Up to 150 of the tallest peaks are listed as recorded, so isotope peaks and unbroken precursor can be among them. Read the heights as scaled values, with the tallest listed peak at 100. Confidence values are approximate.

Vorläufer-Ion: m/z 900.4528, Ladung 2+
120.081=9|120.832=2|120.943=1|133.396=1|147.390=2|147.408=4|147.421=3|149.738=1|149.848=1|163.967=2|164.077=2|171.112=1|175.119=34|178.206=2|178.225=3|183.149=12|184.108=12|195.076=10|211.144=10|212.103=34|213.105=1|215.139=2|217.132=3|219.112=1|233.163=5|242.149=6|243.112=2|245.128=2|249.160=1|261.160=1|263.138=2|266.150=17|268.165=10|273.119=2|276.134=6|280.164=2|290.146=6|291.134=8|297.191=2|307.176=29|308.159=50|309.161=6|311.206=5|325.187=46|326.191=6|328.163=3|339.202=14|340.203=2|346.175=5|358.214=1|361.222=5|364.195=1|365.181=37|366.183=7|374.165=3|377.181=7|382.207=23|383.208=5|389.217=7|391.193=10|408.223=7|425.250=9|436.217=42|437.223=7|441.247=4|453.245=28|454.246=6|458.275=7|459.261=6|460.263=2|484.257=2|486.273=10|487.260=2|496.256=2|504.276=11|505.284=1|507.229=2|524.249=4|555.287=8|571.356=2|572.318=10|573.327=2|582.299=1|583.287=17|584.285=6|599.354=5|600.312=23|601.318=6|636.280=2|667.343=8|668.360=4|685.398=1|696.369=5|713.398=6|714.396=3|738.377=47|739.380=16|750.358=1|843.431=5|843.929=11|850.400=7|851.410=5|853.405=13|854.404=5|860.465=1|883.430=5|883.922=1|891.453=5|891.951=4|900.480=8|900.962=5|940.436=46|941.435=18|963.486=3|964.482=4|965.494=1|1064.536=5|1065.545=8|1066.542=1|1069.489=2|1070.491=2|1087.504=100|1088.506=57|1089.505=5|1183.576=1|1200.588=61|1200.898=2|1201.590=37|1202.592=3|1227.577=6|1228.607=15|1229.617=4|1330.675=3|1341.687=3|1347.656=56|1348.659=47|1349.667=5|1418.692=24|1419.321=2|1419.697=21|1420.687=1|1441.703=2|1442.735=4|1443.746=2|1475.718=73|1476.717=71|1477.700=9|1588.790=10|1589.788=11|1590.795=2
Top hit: NPLGAFIFSDAYLTDR [high, 99%]
Modifications: none
Formula: C83H122N20O25
Calculated mass: 1798.8890 Da
Explained intensity: 85%
Neutral mass: 1798.891 Da
Identified fragments: y1 175.119, y2 290.146, y3 391.193, y4 504.276, y5 667.343, y6 738.377, y7 853.405, y8 940.436, y9 1087.504, y10 1200.588, y11 1347.656, y12 1418.692, y13 1475.718, y14 1588.790, y15^2 843.431, b2 212.103, b3 325.187, b4 382.207, b5 453.245, b6 600.312, b7 713.398, b8 860.465, y2-NH3 273.119, y3-NH3 374.165, y4-H2O 486.273, y9-H2O 1069.489, b2-NH3 195.076, b3-H2O 307.176, b3-NH3 308.159, b4-H2O 364.195, b4-NH3 365.181, b5-NH3 436.217, b6-H2O 582.299, b6-NH3 583.287, b7-NH3 696.369, a2 184.108, a3 297.191, a5 425.250, a6 572.318, a7 685.398, prec-H2O^2 891.453, internal-LG 171.112, internal-PL-CO 183.149, internal-PL 211.144, internal-LT 215.139, internal-AF 219.112, internal-FI-CO 233.163, internal-LGA 242.149, internal-FI 261.160, internal-PLG 268.165, internal-GAF 276.134, internal-PLGA 339.202, internal-LGAF 389.217, internal-FIF 408.223, internal-PLGAFI 599.354, Imm-F 120.081, b2+i 213.105, b3-NH3+i 309.161, b3+i 326.191, internal-PLGA+i 340.203, b4-NH3+i 366.183, b4+i 383.208, b5-NH3+i 437.223, b5+i 454.246, y4+i 505.284, a6+i 573.327, b6-NH3+i 584.285, b6+i 601.318, b7+i 714.396, y6+i 739.380, y7+i 854.404, prec-H2O^2+i 891.951, y8+i 941.435, y9-H2O+i 1070.491, y9+i 1088.506, y9+2i 1089.505, y10+i 1201.590, y10+2i 1202.592, y11+i 1348.659, y11+2i 1349.667, y12+i 1419.697, y12+2i 1420.687, y13+i 1476.717, y13+2i 1477.700, y14+i 1589.788, y14+2i 1590.795

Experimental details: Sample details: run type: standard; material: synthetic tryptic peptide pool. Run on Orbitrap Fusion ETD, fragmented with HCD. These are synthetic peptides, not a digest.